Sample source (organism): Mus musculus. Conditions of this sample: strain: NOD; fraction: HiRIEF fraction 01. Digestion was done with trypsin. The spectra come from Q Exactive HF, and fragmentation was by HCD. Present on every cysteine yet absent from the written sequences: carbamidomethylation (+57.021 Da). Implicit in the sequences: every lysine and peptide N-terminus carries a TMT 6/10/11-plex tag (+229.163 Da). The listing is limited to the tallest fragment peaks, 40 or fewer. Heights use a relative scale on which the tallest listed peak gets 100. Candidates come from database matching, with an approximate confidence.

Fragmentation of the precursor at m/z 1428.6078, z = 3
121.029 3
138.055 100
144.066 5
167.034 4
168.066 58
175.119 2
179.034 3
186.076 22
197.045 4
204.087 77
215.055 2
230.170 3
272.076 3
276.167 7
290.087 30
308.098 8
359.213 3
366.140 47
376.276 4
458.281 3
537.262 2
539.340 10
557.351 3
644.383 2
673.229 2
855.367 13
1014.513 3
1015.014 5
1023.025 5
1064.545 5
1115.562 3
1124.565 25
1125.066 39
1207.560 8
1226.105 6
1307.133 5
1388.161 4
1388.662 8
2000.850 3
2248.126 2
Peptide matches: unidentified
Neutral mass: 4282.802 Da